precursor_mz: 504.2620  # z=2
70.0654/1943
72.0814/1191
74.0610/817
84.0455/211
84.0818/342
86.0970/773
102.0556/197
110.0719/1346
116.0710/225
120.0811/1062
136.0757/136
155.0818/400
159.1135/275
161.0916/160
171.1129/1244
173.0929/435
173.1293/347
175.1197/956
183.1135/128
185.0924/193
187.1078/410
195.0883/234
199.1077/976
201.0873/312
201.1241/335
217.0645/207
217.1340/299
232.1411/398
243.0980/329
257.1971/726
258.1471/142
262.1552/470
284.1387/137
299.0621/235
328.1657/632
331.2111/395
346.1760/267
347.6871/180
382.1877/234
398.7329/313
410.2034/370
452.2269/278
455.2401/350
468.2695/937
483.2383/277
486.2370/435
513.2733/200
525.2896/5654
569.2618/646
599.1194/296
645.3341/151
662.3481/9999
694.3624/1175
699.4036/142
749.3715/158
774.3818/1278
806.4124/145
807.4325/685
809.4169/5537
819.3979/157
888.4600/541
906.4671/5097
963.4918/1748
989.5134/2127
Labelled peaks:
y1 175.1197
y2 232.1411
y3 331.2111
y4 468.2695
y5 525.2896
y6 662.3481
y7 809.4169
y8 906.4671
b2 199.1077
b3 346.1760
b4 483.2383
b3-18 328.1657
a1 74.0610
a2 171.1129
a4 455.2401
int(HG) 195.0883
int(PFH) 382.1877
imm. P 70.0654
imm. V 72.0814
imm. H 110.0719
imm. F 120.0811
Assignment: TPFHGHVGR [0.99]
Modified residues: none
Formula: C45H66N16O11
Theoretical neutral mass: 1006.5097 Da
Precursor mass error: -0.2 ppm
Protein: Methyltransferase HEMK2 (HEMK2, Q9Y5N5)
Location: 8-16
Residues the ladder does not order: none

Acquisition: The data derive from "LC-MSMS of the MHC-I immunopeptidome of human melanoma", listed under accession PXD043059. Origin (species): Homo sapiens. Recorded for this sample: extract: MHC class I immunoprecipitated peptides. Take into account that no protease digestion was applied to these peptides. Tandem mass spectra were obtained on orbitrap.